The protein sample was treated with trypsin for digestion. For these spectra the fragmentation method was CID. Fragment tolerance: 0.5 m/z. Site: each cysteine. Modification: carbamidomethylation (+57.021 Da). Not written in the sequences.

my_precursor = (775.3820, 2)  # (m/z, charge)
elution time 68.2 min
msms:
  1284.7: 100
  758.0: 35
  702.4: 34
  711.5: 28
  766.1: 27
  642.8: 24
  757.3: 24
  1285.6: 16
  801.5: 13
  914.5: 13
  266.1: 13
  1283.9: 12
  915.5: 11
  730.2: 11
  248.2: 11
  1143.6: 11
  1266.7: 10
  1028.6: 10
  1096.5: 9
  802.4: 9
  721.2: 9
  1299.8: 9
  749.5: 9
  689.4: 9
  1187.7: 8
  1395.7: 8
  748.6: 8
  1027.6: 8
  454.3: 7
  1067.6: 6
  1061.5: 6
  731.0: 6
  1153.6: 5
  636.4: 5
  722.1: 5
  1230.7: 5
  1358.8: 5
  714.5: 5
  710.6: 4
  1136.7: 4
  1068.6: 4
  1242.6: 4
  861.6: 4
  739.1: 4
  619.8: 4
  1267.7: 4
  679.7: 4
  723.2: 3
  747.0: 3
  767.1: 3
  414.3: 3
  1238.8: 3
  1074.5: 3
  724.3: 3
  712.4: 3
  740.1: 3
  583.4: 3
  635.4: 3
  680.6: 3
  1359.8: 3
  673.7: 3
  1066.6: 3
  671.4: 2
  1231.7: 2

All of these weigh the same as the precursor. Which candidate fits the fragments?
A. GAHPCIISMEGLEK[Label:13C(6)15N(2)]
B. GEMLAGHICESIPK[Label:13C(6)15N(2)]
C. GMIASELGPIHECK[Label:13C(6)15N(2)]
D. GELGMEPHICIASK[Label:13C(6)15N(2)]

GAHPCIISMEGLEK[Label:13C(6)15N(2)], listed as A. Count of matched b and y ions: 18 for A, 2 for B, 3 for C and 4 for D.

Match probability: 99%
Matched peaks: 454.3 is y4; 583.4 is y5 +E; 714.5 is y6 +M; 801.5 is y7 +S; 914.5 is y8 +I; 1027.6 is y9 +I; 1187.7 is y10 +C; 1284.7 is y11 +P; 642.8 is y11++; 711.5 is y12++ +H; 747.0 is y13++ +A; 266.1 is b3 +GAH; 636.4 is b6 +PCI; 749.5 is b7 +I; 1096.5 is b10 +SME; 1153.6 is b11 +G; 1266.7 is b12 +L; 1395.7 is b13 +E; 702.4 is y12-H2O++; 248.2 is b3-H2O; 1285.6 is y11 13C